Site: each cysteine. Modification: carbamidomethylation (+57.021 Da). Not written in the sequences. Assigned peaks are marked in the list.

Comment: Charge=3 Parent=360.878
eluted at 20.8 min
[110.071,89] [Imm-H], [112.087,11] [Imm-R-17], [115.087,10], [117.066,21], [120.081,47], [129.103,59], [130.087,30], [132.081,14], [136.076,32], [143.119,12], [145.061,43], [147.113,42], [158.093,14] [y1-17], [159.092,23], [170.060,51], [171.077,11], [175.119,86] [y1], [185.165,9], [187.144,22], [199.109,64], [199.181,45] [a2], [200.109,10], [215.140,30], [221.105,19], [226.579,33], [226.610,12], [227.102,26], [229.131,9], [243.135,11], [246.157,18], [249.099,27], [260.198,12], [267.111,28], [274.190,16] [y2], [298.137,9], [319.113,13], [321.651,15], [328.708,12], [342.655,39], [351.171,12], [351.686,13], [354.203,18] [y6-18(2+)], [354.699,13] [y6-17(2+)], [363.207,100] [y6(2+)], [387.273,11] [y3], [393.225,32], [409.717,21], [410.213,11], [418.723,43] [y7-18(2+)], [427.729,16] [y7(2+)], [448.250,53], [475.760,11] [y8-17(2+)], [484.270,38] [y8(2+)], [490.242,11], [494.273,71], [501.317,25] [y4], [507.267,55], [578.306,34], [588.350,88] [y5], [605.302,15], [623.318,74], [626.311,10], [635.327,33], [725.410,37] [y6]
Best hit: LLEHSNLVR
Reliability: 99%
Mods: none
Share of listed intensity explained: 34%
Cleavages seen: 8 of 8
From protein: Mitochondrial outer membrane import complex protein METAXIN (MTX1, O64471)
Protein positions: 220-228
Organism: Arabidopsis thaliana
Precursor neutral mass: 1079.612 Da

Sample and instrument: The sample was sourced from Arabidopsis thaliana. Experimental condition: strain: Col-0; genotype: wild type; treatment: 15N metabolic labelling. Proteins were subjected to digestion with trypsin. Acquisition: HCD on Orbitrap Exploris 240.